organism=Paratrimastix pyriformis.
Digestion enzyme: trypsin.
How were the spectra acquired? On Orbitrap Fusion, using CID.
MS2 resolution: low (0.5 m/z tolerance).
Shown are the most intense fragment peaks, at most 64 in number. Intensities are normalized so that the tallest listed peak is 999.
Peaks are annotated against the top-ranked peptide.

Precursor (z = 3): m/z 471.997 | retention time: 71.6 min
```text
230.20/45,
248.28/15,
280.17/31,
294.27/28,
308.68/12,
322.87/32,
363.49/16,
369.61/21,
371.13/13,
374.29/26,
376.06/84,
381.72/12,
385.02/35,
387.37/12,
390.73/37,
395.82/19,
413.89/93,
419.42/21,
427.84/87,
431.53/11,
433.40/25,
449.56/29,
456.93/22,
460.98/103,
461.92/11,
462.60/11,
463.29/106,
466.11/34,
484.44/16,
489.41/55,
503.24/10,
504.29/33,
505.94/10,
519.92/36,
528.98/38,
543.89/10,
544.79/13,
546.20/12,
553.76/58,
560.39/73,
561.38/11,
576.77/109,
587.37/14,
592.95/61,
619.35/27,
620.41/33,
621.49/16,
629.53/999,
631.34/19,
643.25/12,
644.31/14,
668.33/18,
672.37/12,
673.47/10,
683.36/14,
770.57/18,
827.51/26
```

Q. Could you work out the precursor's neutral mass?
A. M = (m/z − 1.00728) × 3 = 1412.969 Da.

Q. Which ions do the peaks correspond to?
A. 376.06 (y1 +K(tmt)), 489.41 (y2 +L), 560.39 (y3 +A), 827.51 (y6 +GPI), 294.27 (b1^2+ +(tmt)-K(tmt)), 322.87 (b2^2+ +G), 427.84 (b4^2+ +PI), 463.29 (b5^2+ +A), 519.92 (b6^2+ +L), 561.38 (y3 iso1)

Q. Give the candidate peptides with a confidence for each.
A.
1) (tmt)-K(tmt)GPIALK(tmt) (confidence 0.99)

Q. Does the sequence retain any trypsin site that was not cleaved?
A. After K1; 1 in total.

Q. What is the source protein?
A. Thiol-disulfide oxidoreductase ResA (PAPYR_5178, A0ABQ8UI44), residues 23 to 29.

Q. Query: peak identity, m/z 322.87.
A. The signal at m/z 322.87 corresponds to b2^2+, namely the first 2 residues (KG), charge 2+.